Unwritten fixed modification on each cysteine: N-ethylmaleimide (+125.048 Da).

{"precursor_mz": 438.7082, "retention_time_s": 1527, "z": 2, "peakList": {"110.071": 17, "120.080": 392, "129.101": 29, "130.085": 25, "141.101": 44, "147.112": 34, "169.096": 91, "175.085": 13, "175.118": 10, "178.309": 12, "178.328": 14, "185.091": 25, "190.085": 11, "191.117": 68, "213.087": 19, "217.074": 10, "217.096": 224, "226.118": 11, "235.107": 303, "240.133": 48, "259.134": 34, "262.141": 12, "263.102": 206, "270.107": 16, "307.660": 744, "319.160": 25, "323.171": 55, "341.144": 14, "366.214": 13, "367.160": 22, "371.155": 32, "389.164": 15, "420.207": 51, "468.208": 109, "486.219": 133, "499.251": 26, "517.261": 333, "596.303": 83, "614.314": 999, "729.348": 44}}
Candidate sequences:
  FDPPTGDK (firm, 99%)
Calculated mass: 875.4025 Da | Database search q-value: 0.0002 | Precursor neutral mass: 875.402 Da | Residues the ladder does not order: none
Fragment ions:
147.11	y1
262.14	y2
319.16	y3
420.21	y4
517.26	y5
259.13	y5^2+
614.31	y6
307.66	y6^2+
729.35	y7
263.10	b2
129.10	y1-H2O
130.09	y1-NH3
499.25	y5-H2O
596.30	y6-H2O
235.11	a2
185.09	internal-DP-CO
213.09	internal-DP
371.16	internal-PTGD
468.21	internal-PPTGD
120.08	immonium F

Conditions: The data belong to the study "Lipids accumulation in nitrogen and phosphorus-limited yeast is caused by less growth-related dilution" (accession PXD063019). Species in the dataset: Yarrowia lipolytica and Rhodotorula toruloides. Sample conditions: strain: IFO0880; material: cells; method: label-free data-dependent acquisition, Orbitrap Fusion Lumos. The sample was digested using trypsin. Ions fragmented via HCD.